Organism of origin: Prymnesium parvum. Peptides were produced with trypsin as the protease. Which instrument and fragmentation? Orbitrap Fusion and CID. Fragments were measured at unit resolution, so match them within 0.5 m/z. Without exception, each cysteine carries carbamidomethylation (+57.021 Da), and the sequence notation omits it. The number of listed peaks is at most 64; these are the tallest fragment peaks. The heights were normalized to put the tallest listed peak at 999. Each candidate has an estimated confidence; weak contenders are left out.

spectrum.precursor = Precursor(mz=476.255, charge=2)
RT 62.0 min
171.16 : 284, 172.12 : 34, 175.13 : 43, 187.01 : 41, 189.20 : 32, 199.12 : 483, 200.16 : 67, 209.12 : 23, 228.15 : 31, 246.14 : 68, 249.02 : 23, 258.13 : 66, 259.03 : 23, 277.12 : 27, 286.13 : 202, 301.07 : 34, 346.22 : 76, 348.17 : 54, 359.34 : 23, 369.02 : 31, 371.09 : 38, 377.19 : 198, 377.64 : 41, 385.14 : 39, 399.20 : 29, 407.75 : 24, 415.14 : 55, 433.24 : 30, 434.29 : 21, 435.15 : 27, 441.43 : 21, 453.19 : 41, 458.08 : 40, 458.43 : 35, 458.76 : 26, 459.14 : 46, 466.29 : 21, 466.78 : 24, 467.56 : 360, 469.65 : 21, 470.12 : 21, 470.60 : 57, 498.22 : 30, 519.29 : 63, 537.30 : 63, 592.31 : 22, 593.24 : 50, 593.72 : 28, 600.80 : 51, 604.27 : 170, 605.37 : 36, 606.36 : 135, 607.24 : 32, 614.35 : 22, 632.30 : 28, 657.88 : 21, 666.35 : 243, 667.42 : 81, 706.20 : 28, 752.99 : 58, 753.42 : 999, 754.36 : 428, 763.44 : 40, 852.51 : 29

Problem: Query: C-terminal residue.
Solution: R = arginine.

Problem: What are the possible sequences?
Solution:
1) VVFSCLAR | 99%

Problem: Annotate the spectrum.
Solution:
175.13 → y1+
246.14 → y2+
359.34 → y3+
519.29 → y4+
606.36 → y5+
753.42 → y6+
377.19 → y6++
852.51 → y7+
199.12 → b2+
346.22 → b3+
433.24 → b4+
593.24 → b5+
228.15 → y2-H2O+
171.16 → a2+
467.56 → p-H2O++
607.24 → y5+ 13C
754.36 → y6+ 13C

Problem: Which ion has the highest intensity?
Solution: Peak m/z 753.42 -> y6+: the last 6 residues (FSCLAR), charge 1+.

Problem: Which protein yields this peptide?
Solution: RNA helicase (AB1Y20_014677, A0AB34IDK0), residues 350 to 357.